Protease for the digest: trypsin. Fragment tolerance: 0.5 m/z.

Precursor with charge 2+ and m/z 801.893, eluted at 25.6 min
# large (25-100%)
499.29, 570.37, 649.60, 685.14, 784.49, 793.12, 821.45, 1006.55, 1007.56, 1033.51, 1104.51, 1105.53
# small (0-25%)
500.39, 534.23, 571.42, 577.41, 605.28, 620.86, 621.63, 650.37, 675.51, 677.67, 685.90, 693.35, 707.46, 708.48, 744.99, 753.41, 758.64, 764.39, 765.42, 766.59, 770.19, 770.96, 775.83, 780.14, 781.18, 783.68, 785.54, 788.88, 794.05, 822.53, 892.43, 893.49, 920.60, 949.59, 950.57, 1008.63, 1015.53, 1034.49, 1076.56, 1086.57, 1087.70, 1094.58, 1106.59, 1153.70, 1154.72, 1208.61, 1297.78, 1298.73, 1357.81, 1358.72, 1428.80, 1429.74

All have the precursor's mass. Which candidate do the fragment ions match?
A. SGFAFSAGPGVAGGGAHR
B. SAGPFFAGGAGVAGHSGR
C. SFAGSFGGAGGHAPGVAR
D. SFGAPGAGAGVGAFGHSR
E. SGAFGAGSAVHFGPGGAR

C.

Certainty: 0.99
Peak assignments: 499.29 = y5; 500.39 = y5 M+1; 570.37 = y6; 571.42 = y6 M+1; 577.41 = y13++; 649.60 = y15++; 685.14 = y16++; 693.35 = b8-H2O; 707.46 = y7; 758.64 = y17++; 764.39 = y8 or b9-H2O; 793.12 = prec-H2O++; 821.45 = y9; 822.53 = y9 M+1; 892.43 = y10; 893.49 = y10 M+1; 949.59 = y11; 950.57 = y11 M+1; 1006.55 = y12; 1007.56 = y12 M+1; 1015.53 = b12-H2O; 1033.51 = b12; 1034.49 = b12 M+1; 1076.56 = a13; 1086.57 = b13-H2O; 1087.70 = b13-H2O M+1; 1104.51 = b13; 1105.53 = b13 M+1; 1153.70 = y13; 1154.72 = y13 M+1; 1297.78 = y15; 1428.80 = b17; 1429.74 = b17 M+1